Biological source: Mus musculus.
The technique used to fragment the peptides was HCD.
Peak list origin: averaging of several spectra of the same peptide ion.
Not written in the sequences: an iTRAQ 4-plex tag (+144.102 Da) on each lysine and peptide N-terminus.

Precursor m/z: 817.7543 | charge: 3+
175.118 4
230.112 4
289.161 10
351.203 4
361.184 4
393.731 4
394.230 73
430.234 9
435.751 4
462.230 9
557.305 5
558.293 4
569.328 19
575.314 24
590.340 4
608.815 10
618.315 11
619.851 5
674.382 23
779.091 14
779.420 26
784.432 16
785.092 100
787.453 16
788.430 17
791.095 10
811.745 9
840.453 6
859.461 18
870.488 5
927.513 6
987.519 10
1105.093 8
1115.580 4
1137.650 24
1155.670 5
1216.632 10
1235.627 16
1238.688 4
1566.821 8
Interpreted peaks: 175.118 -> y1 | 289.161 -> y2 | 787.453 -> y5 | 394.230 -> y5++ | 1235.627 -> y9 | 618.315 -> y9++ | 361.184 -> b2 | 462.230 -> b3 | 575.314 -> b4 | 674.382 -> b5 | 788.430 -> b6 | 859.461 -> b7 | 987.519 -> b8 | 1115.580 -> b9 | 1216.632 -> b10 | 870.488 -> y6-H3PO4 | 435.751 -> y6-H3PO4++ | 927.513 -> y7-H3PO4 | 1137.650 -> y9-H3PO4 | 569.328 -> y9-H3PO4++ | 1238.688 -> y10-H3PO4 | 619.851 -> y10-H3PO4++ | 840.453 -> y14-H3PO4++ | 557.305 -> b4-H2O | 1566.821 -> b14-H3PO4 | 785.092 -> precursor-H3PO4+++ | 811.745 -> precursor-H2O+++ | 230.112 -> internal-QT
Plausible peptides: {"SETLVNAQQTPLGT(ph)PKENR": 0.99}
Modifications: phosphorylation on T14 | Elemental formula: C95[13C]6H172N29[15N]2O37P | Theoretical neutral mass: 2450.2410 Da | Matched intensity: 80% | Cleavages seen: 12 of 18 | Protein: Paralemmin-1 (Palm, Q9Z0P4) | Protein positions: 132-150 | Order not fixed by the main ion series: S1-E2, P11-T14, P15-E17